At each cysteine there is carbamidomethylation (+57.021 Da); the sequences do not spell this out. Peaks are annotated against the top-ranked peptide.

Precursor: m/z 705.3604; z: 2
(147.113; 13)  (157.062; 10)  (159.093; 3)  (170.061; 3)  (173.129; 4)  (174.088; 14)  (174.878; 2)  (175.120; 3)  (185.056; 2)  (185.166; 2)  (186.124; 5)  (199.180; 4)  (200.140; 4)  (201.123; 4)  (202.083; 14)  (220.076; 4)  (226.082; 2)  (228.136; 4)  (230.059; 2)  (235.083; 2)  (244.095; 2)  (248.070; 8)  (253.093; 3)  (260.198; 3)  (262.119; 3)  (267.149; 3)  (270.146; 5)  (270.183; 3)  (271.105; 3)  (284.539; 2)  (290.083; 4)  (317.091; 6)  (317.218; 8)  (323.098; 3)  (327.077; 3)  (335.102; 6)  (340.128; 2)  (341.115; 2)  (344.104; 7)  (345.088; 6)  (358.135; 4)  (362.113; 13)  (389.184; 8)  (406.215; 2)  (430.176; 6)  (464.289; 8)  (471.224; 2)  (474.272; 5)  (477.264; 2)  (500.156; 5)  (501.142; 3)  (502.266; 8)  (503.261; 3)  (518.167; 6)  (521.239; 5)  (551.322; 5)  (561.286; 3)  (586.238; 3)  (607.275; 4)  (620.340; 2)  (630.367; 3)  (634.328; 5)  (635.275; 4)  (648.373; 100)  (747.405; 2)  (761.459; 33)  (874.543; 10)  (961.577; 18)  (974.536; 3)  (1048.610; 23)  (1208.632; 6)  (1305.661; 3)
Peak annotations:
y(1) 147.113
internal SI-28 173.129
a(2) 174.088
b(2)-17 185.056
internal SI 201.123
b(2) 202.083
internal SC-28 220.076
internal SC-18 230.059
internal SC 248.070
y(2) 260.198
internal SCS-18 317.091
y(3) 317.218
internal SCS 335.102
b(3)-18 344.104
b(3)-17 345.088
b(3) 362.113
internal PSFG 389.184
y(4) 464.289
internal PSFGI 502.266
b(5)-18 518.167
y(5) 551.322
y(6)-18 630.367
y(6) 648.373
y(7) 761.459
y(8) 874.543
y(9) 961.577
y(10) 1048.610
y(11) 1208.632
Likeliest peptide: NSCSSIIPSFGIK
Confidence in the match: 99%
Mods: only the fixed ones | Chemical formula: C61H100N16O20S | Calculated mass: 1408.7021 Da | Mass error: +3.0 ppm | Explained intensity: 70% | Backbone bonds with an ion: 11 of 12 | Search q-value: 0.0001 | Measured neutral mass: 1408.706 Da | Residues whose order the peaks leave open: N1-S2

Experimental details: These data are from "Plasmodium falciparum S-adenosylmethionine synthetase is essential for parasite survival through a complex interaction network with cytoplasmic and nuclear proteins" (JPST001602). The sample: organism: Plasmodium falciparum; strain: NF54; extract: streptavidin pull-down of biotinylated proteins; method: nanoLC-MS/MS Orbitrap Exploris 480 DDA positive mode. The enzyme used for digestion was trypsin. Fragmentation was done with HCD.